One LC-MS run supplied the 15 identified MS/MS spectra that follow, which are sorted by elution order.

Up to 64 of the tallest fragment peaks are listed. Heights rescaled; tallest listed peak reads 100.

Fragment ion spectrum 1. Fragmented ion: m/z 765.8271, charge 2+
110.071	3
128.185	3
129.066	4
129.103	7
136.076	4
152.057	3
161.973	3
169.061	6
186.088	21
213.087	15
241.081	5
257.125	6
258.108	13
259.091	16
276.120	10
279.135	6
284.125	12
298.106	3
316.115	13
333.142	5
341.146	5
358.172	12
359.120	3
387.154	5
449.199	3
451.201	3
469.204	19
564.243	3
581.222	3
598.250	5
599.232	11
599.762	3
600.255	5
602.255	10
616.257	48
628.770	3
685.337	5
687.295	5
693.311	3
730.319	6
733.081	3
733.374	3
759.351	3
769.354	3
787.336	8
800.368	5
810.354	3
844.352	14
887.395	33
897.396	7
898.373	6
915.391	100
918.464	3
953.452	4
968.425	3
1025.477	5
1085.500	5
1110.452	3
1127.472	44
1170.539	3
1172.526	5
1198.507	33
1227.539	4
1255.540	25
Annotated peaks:
915.391 b9
616.257 y6
1127.472 b11
887.395 a9
1198.507 b12
1255.540 b13
186.088 internal QG
469.204 internal PDAGQ
259.091 y2-NH3
213.087 internal PD
844.352 b8
258.108 y2-H2O
316.115 y3-NH3
284.125 internal APD
599.232 y6-NH3
602.255 b5
276.120 y2
787.336 b7
897.396 b9-H2O
730.319 b6
257.125 internal AGQ
898.373 b9-NH3
341.146 internal GAPD
387.154 y4-NH3
598.250 y6-H2O
333.142 y3
1172.526 y12
1085.500 y11
687.295 y7
1227.539 a13
129.066 internal GA
359.120 b3
449.199 b9-H2O 2+
564.243 b11 2+
599.762 b12 2+
1110.452 b11-NH3
Possible sequences:
1. DDQSRQGGAPDAGQE: 0.99

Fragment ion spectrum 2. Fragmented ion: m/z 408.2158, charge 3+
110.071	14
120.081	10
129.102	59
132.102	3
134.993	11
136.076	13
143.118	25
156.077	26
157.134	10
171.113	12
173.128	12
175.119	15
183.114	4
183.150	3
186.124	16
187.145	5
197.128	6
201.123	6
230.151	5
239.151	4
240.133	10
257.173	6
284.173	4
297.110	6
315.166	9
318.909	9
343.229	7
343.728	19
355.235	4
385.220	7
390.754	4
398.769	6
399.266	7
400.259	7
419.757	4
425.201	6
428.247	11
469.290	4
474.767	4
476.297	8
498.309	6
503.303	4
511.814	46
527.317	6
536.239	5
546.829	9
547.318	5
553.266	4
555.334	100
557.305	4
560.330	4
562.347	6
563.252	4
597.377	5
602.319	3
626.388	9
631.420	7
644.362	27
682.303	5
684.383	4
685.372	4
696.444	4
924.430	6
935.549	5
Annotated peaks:
143.118 a2
136.076 immonium Y
171.113 b2
428.247 b4
425.201 y3
924.430 y7
297.110 y2
682.303 y5
536.239 y4-NH3
553.266 y4
Possible sequences:
1. LGKEIEQKYD: 0.90
Apparently also in the isolation window: VAEKVVVITKH [z=3] - y1 156.077, y2 284.173, y3 385.220, b5 527.317, b6 626.388, y6 696.444

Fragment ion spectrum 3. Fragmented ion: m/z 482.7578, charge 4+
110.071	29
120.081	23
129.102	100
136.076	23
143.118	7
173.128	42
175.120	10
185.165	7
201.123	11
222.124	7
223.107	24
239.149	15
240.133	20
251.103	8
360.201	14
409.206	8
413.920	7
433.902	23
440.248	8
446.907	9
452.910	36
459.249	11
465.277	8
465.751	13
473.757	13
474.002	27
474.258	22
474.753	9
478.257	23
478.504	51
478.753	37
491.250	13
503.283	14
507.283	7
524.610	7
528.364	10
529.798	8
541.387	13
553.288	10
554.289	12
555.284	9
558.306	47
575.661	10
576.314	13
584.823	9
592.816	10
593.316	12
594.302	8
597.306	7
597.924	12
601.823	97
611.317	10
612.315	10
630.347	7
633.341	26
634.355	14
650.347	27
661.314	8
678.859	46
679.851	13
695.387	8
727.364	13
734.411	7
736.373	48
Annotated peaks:
601.823 y11 2+
478.504 prec-NH3 4+
736.373 y14 2+
558.306 y10 2+
678.859 y13 2+
173.128 internal TV-CO
478.753 prec-NH3 4+ 13C
452.910 y13 3+
650.347 y12 2+
433.902 y12 3+
478.257 prec-H2O 4+
120.081 b2-H2O 2+
240.133 b2-NH3
239.149 b2-H2O
360.201 y4
465.751 y8 2+
491.250 y14 3+
727.364 y14-H2O 2+
593.316 y11-NH3 2+
554.289 b5-H2O
201.123 internal TV
592.816 y11-H2O 2+
611.317 b6-H2O
409.206 y7 2+
529.798 y9 2+
440.248 b4-NH3
Possible sequences:
1. QKTVDGPSGKLWRDGRGA: 0.99

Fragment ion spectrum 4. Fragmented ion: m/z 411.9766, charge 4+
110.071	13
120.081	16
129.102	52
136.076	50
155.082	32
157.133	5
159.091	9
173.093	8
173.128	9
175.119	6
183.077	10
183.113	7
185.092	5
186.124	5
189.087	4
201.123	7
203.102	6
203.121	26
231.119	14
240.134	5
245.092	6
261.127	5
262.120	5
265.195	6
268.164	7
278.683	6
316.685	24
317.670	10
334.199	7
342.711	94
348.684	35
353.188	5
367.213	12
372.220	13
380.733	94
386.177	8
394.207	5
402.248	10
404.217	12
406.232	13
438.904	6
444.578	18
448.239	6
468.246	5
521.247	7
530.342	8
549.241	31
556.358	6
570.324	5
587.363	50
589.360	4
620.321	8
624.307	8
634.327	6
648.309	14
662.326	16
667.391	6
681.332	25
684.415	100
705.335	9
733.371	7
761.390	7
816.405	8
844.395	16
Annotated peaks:
684.415 y6
342.711 y6 2+
587.363 y5
136.076 immonium Y
155.082 internal PG
549.241 internal DRNY
681.332 b6-H2O
444.578 y11 3+
844.395 b7-H2O
406.232 y10 3+
402.248 y3
183.077 b2-H2O
386.177 internal DRN
530.342 y4
173.093 a2
334.199 y6-NH3 2+
667.391 y6-NH3
448.239 b12 3+
186.124 internal GK
Possible sequences:
1. EAIDRNYVPGKVRQ: 0.99

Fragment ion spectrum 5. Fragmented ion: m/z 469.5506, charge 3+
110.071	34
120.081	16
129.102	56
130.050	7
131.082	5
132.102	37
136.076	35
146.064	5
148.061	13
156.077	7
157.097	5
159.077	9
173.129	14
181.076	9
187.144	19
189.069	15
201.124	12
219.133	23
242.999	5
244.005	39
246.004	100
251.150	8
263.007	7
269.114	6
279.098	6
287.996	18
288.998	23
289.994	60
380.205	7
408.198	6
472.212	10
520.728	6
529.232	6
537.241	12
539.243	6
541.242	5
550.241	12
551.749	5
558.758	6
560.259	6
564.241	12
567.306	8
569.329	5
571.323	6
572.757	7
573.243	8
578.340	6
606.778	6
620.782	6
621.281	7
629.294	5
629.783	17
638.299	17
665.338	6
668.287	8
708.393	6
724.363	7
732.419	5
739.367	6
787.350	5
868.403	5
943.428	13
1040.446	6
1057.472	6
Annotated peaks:
132.102 y1
136.076 immonium Y
110.071 immonium H
219.133 y2
638.299 y11 2+
629.783 y11-NH3 2+
189.069 b2
201.124 y2-H2O
668.287 b6
560.259 y9 2+
408.198 internal GVNH
529.232 b9-NH3 2+
539.243 b5
739.367 y6
629.294 y11-H2O 2+
551.749 y9-NH3 2+
868.403 y7
Possible sequences:
1. MGVNHEKYDNSL: 0.99

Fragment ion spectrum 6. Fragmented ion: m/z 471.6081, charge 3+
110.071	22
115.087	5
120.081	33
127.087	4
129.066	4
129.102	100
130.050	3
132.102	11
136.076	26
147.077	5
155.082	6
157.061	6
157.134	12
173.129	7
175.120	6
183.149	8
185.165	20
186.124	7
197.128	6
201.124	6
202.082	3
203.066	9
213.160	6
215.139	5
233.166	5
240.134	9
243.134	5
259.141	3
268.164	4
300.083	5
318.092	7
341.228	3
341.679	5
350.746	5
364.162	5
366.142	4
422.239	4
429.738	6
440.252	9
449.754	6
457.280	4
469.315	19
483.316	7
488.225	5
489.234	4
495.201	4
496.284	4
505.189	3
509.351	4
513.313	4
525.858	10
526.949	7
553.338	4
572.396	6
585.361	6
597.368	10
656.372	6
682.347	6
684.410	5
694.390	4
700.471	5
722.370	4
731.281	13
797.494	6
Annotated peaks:
597.368 b11 2+
203.066 y2-NH3
440.252 b4-NH3
483.316 b9 2+
318.092 y3-NH3
585.361 b5
457.280 b4
202.082 y2-H2O
Possible sequences:
1. KSLQKIGPILDNS: 0.90

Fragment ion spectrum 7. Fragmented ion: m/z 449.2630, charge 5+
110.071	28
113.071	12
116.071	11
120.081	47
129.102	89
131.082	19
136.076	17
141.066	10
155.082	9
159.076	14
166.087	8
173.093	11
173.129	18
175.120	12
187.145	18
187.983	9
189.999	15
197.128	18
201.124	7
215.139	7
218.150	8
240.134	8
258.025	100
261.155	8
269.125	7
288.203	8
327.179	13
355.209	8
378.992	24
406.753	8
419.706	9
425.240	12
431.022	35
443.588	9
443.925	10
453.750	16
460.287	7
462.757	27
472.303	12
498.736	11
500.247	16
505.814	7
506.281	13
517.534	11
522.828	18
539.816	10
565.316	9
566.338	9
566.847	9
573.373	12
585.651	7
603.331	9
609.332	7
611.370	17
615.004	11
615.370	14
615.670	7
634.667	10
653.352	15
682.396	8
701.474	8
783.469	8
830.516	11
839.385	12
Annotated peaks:
120.081 immonium F
110.071 immonium H
462.757 b8 2+
611.370 y12 2+
453.750 b8-H2O 2+
653.352 b5
327.179 b5 2+
506.281 b4
425.240 b7-H2O 2+
783.469 y7
355.209 y3
218.150 y2
201.124 y2-NH3
Possible sequences:
1. [Acetyl]-ARHVFLTGPPGVGKTTLIHKA: 0.90

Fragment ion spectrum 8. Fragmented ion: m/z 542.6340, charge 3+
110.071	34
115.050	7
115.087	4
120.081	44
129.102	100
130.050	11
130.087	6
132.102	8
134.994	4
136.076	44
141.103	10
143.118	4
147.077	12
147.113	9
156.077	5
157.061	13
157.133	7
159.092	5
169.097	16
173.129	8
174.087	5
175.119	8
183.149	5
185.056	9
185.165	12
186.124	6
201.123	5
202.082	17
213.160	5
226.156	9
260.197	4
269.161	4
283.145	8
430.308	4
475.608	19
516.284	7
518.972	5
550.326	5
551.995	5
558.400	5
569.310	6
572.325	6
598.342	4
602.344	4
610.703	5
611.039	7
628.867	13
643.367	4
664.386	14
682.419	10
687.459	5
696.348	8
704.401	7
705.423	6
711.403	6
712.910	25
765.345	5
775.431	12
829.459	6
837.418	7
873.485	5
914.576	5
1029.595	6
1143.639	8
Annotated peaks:
129.102 y1-H2O
712.910 y13 2+
475.608 y13 3+
202.082 b2
664.386 y12 2+
628.867 y11 2+
185.056 b2-NH3
147.113 y1
1143.639 y10
704.401 y13-NH3 2+
572.325 y10 2+
130.087 y1-NH3
1029.595 y9
558.400 y5
914.576 y8
174.087 a2
430.308 y4
260.197 y2
Possible sequences:
1. SNPALNDNLEKGLLK: 0.99

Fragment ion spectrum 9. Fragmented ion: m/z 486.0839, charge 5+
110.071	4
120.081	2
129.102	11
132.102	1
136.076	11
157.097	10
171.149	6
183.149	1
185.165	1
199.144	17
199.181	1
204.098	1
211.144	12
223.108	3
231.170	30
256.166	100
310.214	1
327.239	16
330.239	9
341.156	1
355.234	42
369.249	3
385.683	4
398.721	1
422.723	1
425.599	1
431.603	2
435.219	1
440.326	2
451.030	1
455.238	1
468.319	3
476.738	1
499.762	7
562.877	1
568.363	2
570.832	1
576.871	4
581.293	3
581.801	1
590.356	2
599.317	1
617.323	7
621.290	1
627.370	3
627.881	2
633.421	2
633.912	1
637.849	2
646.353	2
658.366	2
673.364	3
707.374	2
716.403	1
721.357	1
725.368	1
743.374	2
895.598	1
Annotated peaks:
136.076 immonium Y
499.762 y10 2+
110.071 immonium H
576.871 b10 2+
581.293 y11 2+
633.421 b11 2+
743.374 y14-NH3 2+
568.363 b10-NH3 2+
707.374 y7
341.156 y3
422.723 y8 2+
204.098 y2
Possible sequences:
1. KELLKIKADIIYPGHGPVIHNA: 0.90

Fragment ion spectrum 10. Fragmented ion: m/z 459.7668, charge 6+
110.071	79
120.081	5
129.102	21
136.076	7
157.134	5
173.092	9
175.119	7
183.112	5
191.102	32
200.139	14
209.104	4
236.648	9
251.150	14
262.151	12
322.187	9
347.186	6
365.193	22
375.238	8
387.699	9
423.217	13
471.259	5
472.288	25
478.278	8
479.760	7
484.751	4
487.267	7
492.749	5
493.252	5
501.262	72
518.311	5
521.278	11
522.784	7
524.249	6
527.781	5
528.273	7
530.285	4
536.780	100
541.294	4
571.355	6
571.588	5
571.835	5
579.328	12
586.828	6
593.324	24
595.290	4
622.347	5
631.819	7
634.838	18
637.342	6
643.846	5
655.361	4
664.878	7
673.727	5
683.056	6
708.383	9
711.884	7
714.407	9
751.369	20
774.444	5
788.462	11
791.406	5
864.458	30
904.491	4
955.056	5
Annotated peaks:
110.071 immonium H
472.288 y4
262.151 y2
236.648 y4 2+
375.238 y3
175.119 y1
571.355 y5
637.342 b6-H2O
955.056 b17 2+
120.081 b2-H2O 2+
471.259 b4
Possible sequences:
1. KQVDPSITRRIFILGPSHHVPLSR: 0.90

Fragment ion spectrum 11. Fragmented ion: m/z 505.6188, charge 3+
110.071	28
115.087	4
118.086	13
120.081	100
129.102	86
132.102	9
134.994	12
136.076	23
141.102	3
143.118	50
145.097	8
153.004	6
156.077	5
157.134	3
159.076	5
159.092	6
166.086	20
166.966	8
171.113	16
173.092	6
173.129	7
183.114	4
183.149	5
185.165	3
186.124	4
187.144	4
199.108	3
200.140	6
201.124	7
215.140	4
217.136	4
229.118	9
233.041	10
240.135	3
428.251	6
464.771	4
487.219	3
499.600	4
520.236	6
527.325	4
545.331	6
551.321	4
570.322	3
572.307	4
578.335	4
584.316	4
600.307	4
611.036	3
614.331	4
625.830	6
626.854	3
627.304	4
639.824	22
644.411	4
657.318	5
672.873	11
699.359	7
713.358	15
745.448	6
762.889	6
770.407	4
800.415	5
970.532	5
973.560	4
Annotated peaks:
143.118 a2
171.113 b2
118.086 y1
672.873 y13 2+
229.118 y2-H2O
545.331 y5
428.251 internal AKDI
745.448 y7
200.140 a3
970.532 b10
657.318 b7
973.560 y9
578.335 y11-NH3 2+
770.407 b8
527.325 y5-H2O
Possible sequences:
1. GLGDAKDITVKGLEV: 0.99

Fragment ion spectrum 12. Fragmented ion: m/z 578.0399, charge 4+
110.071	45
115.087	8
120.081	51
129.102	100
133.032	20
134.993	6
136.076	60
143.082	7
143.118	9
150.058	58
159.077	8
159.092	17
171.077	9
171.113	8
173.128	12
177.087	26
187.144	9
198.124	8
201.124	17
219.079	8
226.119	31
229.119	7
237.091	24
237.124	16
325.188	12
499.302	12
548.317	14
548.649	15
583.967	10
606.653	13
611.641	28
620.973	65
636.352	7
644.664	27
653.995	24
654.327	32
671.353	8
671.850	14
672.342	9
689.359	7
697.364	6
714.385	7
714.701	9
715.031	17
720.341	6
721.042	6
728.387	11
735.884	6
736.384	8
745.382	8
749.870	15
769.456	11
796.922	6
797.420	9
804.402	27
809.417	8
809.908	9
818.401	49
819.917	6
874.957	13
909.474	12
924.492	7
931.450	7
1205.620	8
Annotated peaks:
620.973 b15 3+
136.076 immonium Y
150.058 y1
818.401 b13 2+
110.071 immonium H
654.327 b16 3+ 13C
653.995 b16 3+
237.091 y2
159.092 immonium W
749.870 b12 2+
325.188 internal PQV
672.342 b11-H2O 2+
219.079 y2-H2O
931.450 y8-NH3
689.359 y16 3+
720.341 b7
Possible sequences:
1. AGDKANYWWLRHHPQVLSM: 0.90

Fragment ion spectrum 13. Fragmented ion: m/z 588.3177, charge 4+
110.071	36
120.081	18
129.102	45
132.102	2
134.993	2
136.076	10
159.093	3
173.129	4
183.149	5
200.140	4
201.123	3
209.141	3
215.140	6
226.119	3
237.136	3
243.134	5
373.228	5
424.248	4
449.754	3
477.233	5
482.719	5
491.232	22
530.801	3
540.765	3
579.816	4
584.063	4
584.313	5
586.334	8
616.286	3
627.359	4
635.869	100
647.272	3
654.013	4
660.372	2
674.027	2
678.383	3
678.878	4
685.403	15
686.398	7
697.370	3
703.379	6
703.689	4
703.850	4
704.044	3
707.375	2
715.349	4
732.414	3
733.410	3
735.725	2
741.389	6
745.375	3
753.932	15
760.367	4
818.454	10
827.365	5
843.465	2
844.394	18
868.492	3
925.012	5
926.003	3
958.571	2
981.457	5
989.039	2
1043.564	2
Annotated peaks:
635.869 y11 2+
110.071 immonium H
491.232 b8 2+
844.394 b7
685.403 y12 2+
753.932 y13 2+
818.454 y14 2+
703.379 y18 3+
741.389 y19 3+
584.313 prec-NH3 4+ 13C
981.457 b8
925.012 y16 2+
482.719 b8-NH3 2+
827.365 b7-NH3
373.228 y6 2+
584.063 prec-NH3 4+
627.359 y11-NH3 2+
424.248 y11 3+
715.349 b6
173.129 internal LS-CO
616.286 b5
209.141 internal HV-CO
540.765 b9 2+
530.801 y9 2+
201.123 internal LS
226.119 b2-NH3
237.136 internal HV
1043.564 y9-NH3
989.039 y17 2+
Possible sequences:
1. KNMQNVEHVPLSLDRAMRLV: 0.99

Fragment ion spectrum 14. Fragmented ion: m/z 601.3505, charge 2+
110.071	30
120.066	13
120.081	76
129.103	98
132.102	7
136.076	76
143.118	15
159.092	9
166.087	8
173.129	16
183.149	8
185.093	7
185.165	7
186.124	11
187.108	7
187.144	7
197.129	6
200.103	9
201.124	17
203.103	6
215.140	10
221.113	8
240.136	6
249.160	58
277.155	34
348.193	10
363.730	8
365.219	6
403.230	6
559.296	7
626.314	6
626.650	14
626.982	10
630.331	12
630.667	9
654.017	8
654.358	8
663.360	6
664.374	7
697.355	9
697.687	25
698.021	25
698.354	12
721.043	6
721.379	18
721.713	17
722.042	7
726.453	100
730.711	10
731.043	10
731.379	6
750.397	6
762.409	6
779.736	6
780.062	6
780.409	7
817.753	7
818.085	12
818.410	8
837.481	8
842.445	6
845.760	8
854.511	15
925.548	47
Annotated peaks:
726.453 y6
136.076 immonium Y
249.160 a2
925.548 y8
277.155 b2
854.511 y7
348.193 b3
837.481 y7-NH3
363.730 y6 2+
403.230 y3
Possible sequences:
1. YLAQPLLREV: 0.90

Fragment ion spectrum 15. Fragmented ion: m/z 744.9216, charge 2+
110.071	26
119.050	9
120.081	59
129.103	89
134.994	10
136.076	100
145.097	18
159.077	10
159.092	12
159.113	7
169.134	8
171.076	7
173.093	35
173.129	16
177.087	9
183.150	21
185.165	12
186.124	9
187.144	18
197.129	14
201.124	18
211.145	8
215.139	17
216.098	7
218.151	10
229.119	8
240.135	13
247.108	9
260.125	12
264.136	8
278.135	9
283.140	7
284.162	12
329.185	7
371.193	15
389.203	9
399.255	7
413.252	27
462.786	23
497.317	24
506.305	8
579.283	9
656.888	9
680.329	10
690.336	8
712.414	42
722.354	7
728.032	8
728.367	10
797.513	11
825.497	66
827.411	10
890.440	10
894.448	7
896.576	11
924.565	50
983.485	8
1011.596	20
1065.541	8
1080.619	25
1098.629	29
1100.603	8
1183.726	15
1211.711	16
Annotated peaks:
825.497 b7
924.565 b8
712.414 b6
1098.629 b10
413.252 b7 2+
1080.619 b10-H2O
497.317 b4
462.786 b8 2+
1011.596 b9
1211.711 b11
1183.726 a11
260.125 y3-H2O
159.077 y2-H2O
177.087 y2
389.203 internal SSIT
656.888 b12 2+
278.135 y3
506.305 b9 2+
329.185 internal ISQ
Possible sequences:
1. NRLISQIVSSITAS: 0.99

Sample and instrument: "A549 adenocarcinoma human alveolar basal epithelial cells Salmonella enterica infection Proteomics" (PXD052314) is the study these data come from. The study covers Escherichia coli and Homo sapiens. Digestion protocol: none (no protease). Fragmentation was carried out by HCD, with Orbitrap Exploris 480 as the instrument.